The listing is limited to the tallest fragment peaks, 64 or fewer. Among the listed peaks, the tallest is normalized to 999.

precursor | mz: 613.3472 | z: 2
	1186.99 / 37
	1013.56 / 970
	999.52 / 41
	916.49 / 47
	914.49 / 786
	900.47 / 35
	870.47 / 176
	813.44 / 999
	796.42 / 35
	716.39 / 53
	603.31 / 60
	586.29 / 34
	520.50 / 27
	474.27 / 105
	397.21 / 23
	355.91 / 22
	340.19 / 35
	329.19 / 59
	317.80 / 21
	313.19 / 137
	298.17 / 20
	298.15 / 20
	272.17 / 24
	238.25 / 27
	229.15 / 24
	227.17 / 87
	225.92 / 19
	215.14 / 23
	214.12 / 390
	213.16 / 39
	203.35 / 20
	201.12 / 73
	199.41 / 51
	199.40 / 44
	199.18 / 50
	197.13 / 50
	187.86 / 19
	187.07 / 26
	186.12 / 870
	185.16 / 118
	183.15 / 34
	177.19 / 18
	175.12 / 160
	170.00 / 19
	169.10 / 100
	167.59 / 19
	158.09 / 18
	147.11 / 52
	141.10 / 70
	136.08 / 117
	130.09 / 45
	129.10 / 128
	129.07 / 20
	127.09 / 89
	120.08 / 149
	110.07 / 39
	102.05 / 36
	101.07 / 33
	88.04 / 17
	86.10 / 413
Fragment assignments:
y1 +R	175.12
y2 +P	272.17
y3 +G	329.19
y6 +AAD	586.29
y10	999.52
b2 +LL	227.17
y1-NH3	158.09
a2	199.18
imm(L/I)	86.10
imm(D)	88.04
Peptide: LLVNSLAADGPR (confidence 90%)
Mods: none
Precursor error: -2.3 ppm
Matched intensity: 12%
Bonds covered: 5 of 11
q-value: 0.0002
Source protein: Putative phospholipase A-2-activating protein (A0A3Q0KCV0)
Neutral mass: 1224.680 Da
Residues whose order the peaks leave open: V3-L6, A7-D9

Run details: Source species: Schistosoma mansoni. The sample: material: esophageal fragment of adult worm; time: adult, 45 days after mouse infection. Cleavage enzyme: trypsin. Measured on Q Exactive HF.